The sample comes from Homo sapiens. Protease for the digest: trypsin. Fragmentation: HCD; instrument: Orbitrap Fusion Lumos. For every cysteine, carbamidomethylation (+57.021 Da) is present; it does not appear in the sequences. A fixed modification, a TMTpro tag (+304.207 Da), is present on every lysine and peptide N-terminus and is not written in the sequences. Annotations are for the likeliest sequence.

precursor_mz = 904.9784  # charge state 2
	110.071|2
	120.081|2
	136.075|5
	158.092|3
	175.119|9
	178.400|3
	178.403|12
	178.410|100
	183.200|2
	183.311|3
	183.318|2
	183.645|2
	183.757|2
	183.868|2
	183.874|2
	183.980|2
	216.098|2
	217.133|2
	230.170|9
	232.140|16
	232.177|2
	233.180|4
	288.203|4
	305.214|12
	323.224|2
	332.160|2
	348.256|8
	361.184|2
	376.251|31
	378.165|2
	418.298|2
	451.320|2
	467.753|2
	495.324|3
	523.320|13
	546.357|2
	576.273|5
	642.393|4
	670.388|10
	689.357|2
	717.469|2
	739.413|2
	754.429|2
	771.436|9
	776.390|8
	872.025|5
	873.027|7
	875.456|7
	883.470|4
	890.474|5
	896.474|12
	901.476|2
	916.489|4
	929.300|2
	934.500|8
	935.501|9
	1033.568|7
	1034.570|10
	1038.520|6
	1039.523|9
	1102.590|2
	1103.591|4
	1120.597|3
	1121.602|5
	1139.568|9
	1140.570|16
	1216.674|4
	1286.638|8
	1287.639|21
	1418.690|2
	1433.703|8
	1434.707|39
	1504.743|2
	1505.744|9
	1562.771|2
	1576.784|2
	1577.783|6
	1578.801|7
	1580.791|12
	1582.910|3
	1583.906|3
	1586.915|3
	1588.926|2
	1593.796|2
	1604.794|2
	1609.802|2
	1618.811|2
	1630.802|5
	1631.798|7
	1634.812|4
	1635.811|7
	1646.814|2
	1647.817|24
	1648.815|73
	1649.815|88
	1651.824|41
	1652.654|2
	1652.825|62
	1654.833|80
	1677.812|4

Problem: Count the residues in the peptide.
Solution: Residues: 13.

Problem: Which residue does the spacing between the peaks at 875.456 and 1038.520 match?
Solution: The spacing comes out at 163.064. That corresponds to tyrosine (Y), residue mass 163.063.

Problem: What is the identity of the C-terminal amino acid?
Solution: R, that is, arginine.

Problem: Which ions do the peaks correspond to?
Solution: y1 +R (175.119), y2 +G (232.140), y3 +E (361.184), y5 +SQ (576.273), y6 +L (689.357), y7 +S (776.390), y8 +V (875.456), y9 +Y (1038.520), y10 +T (1139.568), y11 +F (1286.638), y12 +F (1433.703), b1 +A (376.251), b2 +F (523.320), b3 +F (670.388), b4 +T (771.436), b5 +Y (934.500), b6 +V (1033.568), b7 +S (1120.597), y1-NH3 (158.092), b5-H2O (916.489), b7-H2O (1102.590), a1 (348.256), a2 (495.324), a3 (642.393), immonium F (120.081), immonium Y (136.075), tag ion (305.214), b5+i (935.501)

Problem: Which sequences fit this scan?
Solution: AFFTYVSLSQEGR
Assignment confidence: almost certain
Close rivals: -

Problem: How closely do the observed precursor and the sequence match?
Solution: Expected m/z 904.9787; deviation -0.4 ppm.

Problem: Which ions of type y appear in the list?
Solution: y1, y2, y3, y5, y6, y7, y8, y9, y10, y11 and y12.

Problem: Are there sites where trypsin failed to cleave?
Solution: No, none.